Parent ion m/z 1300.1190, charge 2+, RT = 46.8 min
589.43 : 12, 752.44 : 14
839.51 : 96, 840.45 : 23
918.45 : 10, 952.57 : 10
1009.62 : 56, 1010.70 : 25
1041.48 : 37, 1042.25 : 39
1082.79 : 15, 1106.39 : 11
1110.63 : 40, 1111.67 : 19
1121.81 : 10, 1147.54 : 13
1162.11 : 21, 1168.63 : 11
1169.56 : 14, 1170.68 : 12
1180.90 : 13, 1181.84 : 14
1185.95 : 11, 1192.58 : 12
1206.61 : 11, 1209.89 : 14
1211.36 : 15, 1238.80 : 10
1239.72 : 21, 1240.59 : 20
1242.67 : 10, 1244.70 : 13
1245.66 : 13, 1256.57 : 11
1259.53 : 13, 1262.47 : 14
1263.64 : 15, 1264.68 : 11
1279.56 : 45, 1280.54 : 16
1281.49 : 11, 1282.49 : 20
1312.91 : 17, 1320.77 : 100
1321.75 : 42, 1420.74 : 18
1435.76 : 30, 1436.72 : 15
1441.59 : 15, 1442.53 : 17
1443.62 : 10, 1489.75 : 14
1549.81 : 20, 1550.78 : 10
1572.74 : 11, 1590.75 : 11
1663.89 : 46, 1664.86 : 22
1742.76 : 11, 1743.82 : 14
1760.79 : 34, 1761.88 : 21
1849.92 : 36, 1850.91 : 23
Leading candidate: FEGSESLWNNDPLTGISYQINSK
Conf.: 0.99
Molecular formula: C115H171N29O40
Calculated monoisotopic mass: 2598.2238 Da
Error: -0.1 ppm
Matched intensity: 64%
Cleavages seen: 12 of 22
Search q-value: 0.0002
From protein: Macrophage mannose receptor 1 (MRC1, A0A3Q2KUR5)
Neutral mass: 2598.223 Da
Annotated peaks: [(589.43, "y(5)+"), (752.44, "y(6)+"), (839.51, "y(7)+"), (952.57, "y(8)+"), (1009.62, "y(9)+"), (1110.63, "y(10)+"), (1320.77, "y(12)+"), (1435.76, "y(13)+"), (1549.81, "y(14)+"), (1663.89, "y(15)+"), (1849.92, "y(16)+"), (1162.11, "y(21)++"), (1279.56, "b(11)+"), (1489.75, "b(13)+"), (1590.75, "b(14)+"), (1760.79, "b(16)+"), (918.45, "b(8)-H2O+"), (1147.54, "b(10)-NH3+"), (1262.47, "b(11)-NH3+"), (1572.74, "b(14)-H2O+"), (1742.76, "b(16)-H2O+"), (1743.82, "b(16)-NH3+"), (840.45, "y(7)+ M+1"), (1010.70, "y(9)+ M+1"), (1111.67, "y(10)+ M+1"), (1280.54, "b(11)+ M+1"), (1321.75, "y(12)+ M+1"), (1436.72, "y(13)+ M+1"), (1550.78, "y(14)+ M+1"), (1664.86, "y(15)+ M+1"), (1761.88, "b(16)+ M+1"), (1850.91, "y(16)+ M+1")]

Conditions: The specimen is from Equus caballus. Digest: trypsin. The mass spectrometer used for acquisition was Orbitrap Fusion. Fragments were measured at unit resolution, so match them within 0.5 m/z.